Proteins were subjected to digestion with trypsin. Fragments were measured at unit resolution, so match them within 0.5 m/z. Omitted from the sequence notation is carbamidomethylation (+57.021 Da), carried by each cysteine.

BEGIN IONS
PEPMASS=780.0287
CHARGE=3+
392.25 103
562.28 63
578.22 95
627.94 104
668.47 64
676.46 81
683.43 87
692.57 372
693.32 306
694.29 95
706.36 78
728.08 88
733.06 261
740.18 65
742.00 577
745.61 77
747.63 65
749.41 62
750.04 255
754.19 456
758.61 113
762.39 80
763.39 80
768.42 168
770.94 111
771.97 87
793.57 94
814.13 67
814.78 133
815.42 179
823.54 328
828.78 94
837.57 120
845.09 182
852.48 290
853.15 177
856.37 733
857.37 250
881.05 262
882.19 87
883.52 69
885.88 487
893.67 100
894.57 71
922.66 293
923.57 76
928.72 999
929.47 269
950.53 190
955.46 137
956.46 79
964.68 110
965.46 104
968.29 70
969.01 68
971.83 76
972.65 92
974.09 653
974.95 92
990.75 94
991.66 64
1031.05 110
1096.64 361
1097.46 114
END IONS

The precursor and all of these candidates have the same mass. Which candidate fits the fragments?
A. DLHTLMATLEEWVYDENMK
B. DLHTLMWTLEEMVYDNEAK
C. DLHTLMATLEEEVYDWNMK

The answer is DLHTLMATLEEEVYDWNMK, option C. Matches among the b and y ions: 8 for A, 4 for B and 16 for C.

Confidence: 0.99
Peak annotations: 856.37 is y6 | 974.09 is b16 2+ | 742.00 is b13 2+ or y18 3+ | 692.57 is b12 2+ | 1096.64 is b18 2+ | 823.54 is b14 2+ | 693.32 is y5 | 881.05 is b15 2+ | 733.06 is b13-H2O 2+ | 857.37 is y6 13C | 955.46 is y7 | 1031.05 is b17 2+ | 627.94 is b11 2+ | 392.25 is y3 | 578.22 is y4 | 694.29 is y5 13C | 683.43 is b12-H2O 2+ or a6 | 956.46 is y7 13C | 883.52 is b8 | 562.28 is b5-H2O